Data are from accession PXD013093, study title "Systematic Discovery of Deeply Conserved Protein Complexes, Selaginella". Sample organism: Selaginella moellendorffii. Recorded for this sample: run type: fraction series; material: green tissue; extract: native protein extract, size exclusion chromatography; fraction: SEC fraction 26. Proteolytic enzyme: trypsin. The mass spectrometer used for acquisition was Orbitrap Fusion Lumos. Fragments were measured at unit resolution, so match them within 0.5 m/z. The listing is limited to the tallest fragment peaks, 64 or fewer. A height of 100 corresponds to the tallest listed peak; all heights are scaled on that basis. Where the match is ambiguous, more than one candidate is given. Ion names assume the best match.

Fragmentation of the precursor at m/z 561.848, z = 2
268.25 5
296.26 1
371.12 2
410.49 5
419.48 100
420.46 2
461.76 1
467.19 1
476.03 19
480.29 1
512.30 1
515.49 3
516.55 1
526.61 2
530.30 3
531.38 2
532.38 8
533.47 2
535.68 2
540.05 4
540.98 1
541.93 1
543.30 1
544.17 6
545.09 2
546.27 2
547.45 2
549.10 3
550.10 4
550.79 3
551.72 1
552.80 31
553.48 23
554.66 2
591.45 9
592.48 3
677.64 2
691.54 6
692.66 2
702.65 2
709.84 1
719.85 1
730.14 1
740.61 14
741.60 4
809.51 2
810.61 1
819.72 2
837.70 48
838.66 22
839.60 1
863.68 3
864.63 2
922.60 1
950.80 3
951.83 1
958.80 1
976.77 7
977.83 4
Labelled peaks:
268.25 → b(3)-H2O
419.48 → y(8)^2
476.03 → y(9)^2
515.49 → y(5)
516.55 → y(5)+i
552.80 → prec-H2O^2
591.45 → b(6)-NH3
592.48 → b(6)-NH3+i
740.61 → y(7)
741.60 → y(7)+i
837.70 → y(8)
838.66 → y(8)+i
863.68 → b(9)
864.63 → b(9)+i
950.80 → y(9)
951.83 → y(9)+i
976.77 → b(10)
977.83 → b(10)+i
Candidate sequences:
1) ATLPPKPSALK: 99%
Modifications: none
Molecular formula: C52H91N13O14
Calculated monoisotopic mass: 1121.6808 Da
Explained intensity: 72%
Bond coverage: 6 of 10
Residues the ladder does not order: A1-T2, P5-K6, P7-A9